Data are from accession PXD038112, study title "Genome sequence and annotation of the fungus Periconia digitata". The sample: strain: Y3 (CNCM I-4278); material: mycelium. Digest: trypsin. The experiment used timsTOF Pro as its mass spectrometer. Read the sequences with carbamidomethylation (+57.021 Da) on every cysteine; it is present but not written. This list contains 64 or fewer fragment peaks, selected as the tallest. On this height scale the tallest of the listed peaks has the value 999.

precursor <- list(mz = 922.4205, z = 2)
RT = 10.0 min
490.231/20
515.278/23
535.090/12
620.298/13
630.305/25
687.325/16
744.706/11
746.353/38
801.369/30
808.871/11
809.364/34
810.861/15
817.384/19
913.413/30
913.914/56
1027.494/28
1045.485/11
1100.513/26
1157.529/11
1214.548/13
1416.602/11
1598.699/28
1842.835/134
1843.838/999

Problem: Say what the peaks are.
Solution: 490.231: y5; 746.353: y7 +QQ; 817.384: y8 +A; 1100.513: y11 +GPE; 1157.529: y12 +G; 1214.548: y13 +G; 1416.602: y15 +SD; 808.871: y17^2 +TV; 515.278: b5; 630.305: b6 +D; 687.325: b7 +G; 801.369: b9 +GG; 1598.699: y17-18; 913.413: prec-18^2; 913.914: prec-17^2; 1843.838: prec

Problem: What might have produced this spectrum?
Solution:
  VQTVSDGGGPEAQQGNGSR (confidence 99%)

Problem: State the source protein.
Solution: Cytochrome c oxidase assembly protein (PDIGIT_LOCUS12620, A0A9W4UR48), residues 68 to 86.

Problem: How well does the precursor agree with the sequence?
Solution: The calculated value is m/z 922.4301, and the resulting error is -10.4 ppm.

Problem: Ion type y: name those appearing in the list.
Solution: y5, y7, y8, y11, y12, y13, y15 and y17.

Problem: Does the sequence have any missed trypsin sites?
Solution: Zero missed sites.